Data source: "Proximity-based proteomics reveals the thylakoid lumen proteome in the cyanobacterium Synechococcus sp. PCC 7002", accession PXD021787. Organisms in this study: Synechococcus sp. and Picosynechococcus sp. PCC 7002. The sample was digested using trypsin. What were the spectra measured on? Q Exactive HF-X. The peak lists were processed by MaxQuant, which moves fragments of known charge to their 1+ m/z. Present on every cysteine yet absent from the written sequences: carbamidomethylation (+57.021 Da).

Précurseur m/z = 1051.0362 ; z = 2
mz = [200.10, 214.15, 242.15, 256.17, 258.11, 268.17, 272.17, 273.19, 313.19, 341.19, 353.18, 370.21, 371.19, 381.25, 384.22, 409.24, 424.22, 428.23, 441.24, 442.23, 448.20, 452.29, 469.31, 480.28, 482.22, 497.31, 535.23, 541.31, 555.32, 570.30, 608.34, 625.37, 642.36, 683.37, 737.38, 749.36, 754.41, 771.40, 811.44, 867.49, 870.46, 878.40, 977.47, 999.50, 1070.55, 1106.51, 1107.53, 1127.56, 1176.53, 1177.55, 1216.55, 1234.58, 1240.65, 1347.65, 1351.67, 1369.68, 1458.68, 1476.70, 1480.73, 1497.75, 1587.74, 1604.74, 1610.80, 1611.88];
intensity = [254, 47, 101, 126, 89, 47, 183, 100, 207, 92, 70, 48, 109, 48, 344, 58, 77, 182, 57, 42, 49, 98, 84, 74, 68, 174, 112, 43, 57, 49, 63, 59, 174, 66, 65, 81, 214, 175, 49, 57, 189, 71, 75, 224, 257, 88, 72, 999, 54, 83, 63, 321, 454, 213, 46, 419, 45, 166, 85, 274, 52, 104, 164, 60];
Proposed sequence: AIAQLQELGAEVETISCP[Oxidation]R (prob. 70%)
Matched peaks: y3 (448.20), y4 (535.23), y6 (749.36), y7 (878.40), y8 (977.47), y9 (1106.51), y10 (1177.55), y11 (1234.58), y12 (1347.65), y13 (1476.70), y14 (1604.74), b3 (256.17), b4 (384.22), b5 (497.31), b7 (754.41), b8 (867.49), y13-18 (1458.68), y14-17 (1587.74), b5-17 (480.28), b6-17 (608.34), b7-17 (737.38), a5 (469.31), int(LGA) (242.15), int(GAE) (258.11), int(IAQ) (313.19), int(LQE-18) (353.18), int(QLQ) (370.21), int(LQE) (371.19), int(AQLQ) (441.24)